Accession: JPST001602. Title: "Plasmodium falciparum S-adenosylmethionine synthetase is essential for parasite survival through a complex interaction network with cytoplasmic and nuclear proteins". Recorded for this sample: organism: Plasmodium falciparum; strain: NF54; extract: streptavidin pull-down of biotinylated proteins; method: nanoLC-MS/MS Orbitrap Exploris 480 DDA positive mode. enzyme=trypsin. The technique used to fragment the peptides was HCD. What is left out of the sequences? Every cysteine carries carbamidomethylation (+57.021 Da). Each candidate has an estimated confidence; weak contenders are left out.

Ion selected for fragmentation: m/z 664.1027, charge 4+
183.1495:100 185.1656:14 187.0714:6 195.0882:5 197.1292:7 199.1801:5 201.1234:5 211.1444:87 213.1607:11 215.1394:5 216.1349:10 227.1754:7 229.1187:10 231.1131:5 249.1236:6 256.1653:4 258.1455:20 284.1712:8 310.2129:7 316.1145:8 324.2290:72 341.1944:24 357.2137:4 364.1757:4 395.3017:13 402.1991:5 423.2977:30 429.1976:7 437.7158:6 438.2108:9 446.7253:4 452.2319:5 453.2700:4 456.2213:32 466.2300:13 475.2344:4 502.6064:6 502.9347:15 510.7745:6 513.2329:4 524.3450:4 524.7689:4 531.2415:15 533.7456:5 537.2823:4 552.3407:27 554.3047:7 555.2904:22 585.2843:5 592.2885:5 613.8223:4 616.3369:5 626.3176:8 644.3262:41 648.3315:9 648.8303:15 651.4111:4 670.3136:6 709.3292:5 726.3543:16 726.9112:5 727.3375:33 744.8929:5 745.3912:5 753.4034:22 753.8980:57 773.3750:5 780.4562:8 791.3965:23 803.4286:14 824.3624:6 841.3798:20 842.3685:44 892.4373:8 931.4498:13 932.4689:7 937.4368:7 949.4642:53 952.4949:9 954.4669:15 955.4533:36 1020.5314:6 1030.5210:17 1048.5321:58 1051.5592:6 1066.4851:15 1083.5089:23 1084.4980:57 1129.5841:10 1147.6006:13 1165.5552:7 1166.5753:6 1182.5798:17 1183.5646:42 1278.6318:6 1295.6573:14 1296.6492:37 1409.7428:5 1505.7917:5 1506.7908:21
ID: SKGEELFTGVVPILVELDGDVN[Deamidated]GHK (0.99)
Elemental formula: C118H189N29O40; Measured neutral mass: 2652.382 Da; Stretches of unproven order: S1-K2, G3-E4, H24-K25
Peak identities: 284.1712 [y2], 341.1944 [y3], 456.2213 [y4], 555.2904 [y5], 670.3136 [y6], 727.3375 [y7], 364.1757 [y7^2+], 842.3685 [y8], 955.4533 [y9], 1084.4980 [y10], 1183.5646 [y11], 592.2885 [y11^2+], 1296.6492 [y12], 648.8303 [y12^2+], 1409.7428 [y13], 1506.7908 [y14], 753.8980 [y14^2+], 502.9347 [y14^3+], 803.4286 [y15^2+], 216.1349 [b2], 402.1991 [b4], 531.2415 [b5], 644.3262 [b6], 791.3965 [b7], 892.4373 [b8], 446.7253 [b8^2+], 949.4642 [b9], 475.2344 [b9^2+], 1048.5321 [b10], 524.7689 [b10^2+], 1147.6006 [b11], 709.3292 [y7-H2O], 824.3624 [y8-H2O], 937.4368 [y9-H2O], 1066.4851 [y10-H2O], 533.7456 [y10-H2O^2+], 1165.5552 [y11-H2O], 1278.6318 [y12-H2O], 744.8929 [y14-H2O^2+], 745.3912 [y14-NH3^2+], 513.2329 [b5-H2O], 626.3176 [b6-H2O], 773.3750 [b7-H2O], 437.7158 [b8-H2O^2+], 438.2108 [b8-NH3^2+], 931.4498 [b9-H2O], 466.2300 [b9-H2O^2+], 1030.5210 [b10-H2O], 1129.5841 [b11-H2O], 613.8223 [b12-H2O^2+], 726.9112 [b14-H2O^2+], 183.1495 [int PI-CO], 185.1656 [int LV-CO], 187.0714 [int GE], 195.0882 [int GH], 197.1292 [int VP], 199.1801 [int IL-CO], 201.1234 [int VE-CO], 211.1444 [int PI], 213.1607 [int LV], 227.1754 [int IL], 229.1187 [int VE], 231.1131 [int FT-H2O], 249.1236 [int FT], 256.1653 [int GVV], 258.1455 [int TGV], 310.2129 [int VPI], 316.1145 [int GEE], 324.2290 [int PIL], 357.2137 [int TGVV], 423.2977 [int VPIL], 429.1976 [int GEEL], 552.3407 [int PILVE]